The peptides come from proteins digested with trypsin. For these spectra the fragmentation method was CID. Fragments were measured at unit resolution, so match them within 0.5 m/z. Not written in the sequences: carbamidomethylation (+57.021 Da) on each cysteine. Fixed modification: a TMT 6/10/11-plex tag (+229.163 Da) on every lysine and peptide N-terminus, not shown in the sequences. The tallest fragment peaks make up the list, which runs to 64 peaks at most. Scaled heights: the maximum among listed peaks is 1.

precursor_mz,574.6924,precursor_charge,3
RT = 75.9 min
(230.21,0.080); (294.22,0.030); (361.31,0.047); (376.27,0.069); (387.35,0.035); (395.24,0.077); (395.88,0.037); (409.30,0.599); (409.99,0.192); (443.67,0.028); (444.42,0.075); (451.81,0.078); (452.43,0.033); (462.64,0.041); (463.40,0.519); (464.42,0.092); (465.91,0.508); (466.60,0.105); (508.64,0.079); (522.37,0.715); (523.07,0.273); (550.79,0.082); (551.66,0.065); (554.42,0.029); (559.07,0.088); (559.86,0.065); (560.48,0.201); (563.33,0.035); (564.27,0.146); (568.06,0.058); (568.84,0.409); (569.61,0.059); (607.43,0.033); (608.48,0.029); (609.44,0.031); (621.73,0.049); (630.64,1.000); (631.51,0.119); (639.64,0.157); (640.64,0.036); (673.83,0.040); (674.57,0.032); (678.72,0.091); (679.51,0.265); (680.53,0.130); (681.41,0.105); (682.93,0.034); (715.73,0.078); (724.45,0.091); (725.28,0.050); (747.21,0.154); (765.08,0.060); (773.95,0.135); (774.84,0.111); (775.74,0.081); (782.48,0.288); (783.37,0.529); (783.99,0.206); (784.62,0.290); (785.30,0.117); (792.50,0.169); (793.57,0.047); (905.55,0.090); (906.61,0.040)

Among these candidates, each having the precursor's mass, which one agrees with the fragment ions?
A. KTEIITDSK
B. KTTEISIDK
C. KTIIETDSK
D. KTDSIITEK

Candidate A. Count the b and y ions that match: 12 for A, 6 for B, 8 for C and 6 for D.

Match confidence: 90%
Fragment matches: [(376.27, "y(1)"), (463.40, "y(2)"), (679.51, "y(4)"), (792.50, "y(5)"), (905.55, "y(6)"), (409.30, "b(3)++"), (465.91, "b(4)++"), (522.37, "b(5)++"), (630.64, "b(7)++"), (560.48, "y(3)-H2O"), (464.42, "y(2) M+1"), (680.53, "y(4) M+1"), (793.57, "y(5) M+1"), (906.61, "y(6) M+1")]